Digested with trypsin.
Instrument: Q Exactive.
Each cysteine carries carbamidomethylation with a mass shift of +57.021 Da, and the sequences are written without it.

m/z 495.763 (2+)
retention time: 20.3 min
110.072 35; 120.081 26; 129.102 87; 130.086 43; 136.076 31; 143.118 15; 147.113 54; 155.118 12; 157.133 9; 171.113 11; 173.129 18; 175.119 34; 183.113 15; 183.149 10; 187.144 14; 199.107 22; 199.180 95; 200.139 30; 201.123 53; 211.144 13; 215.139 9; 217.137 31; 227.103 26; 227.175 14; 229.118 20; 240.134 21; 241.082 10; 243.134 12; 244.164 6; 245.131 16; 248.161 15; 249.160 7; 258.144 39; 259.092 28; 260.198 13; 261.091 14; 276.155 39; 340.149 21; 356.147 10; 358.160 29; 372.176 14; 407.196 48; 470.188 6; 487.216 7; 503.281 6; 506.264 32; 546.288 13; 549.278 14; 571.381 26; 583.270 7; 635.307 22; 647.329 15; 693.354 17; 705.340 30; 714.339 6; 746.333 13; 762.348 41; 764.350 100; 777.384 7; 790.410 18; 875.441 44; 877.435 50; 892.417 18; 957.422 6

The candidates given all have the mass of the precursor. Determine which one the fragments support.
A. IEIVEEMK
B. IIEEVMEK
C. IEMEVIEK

Option: B; peptide: IIEEVMEK. b and y ions matched to peaks: 5 for A, 8 for B and 4 for C.

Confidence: confident
Peak identities: y1-H2O at 129.102 | y1-NH3 at 130.086 | y1 at 147.113 | a2 at 199.180 | b2 at 227.175 | y2-H2O at 258.144 | y2 at 276.155 | internal-EEV-H2O at 340.149 | internal-EEV at 358.160 | internal-IEE at 372.176 | y3 at 407.196 | y4 at 506.264 | y5 at 635.307 | y6-H2O at 746.333 | y6 at 764.350 | y7 at 877.435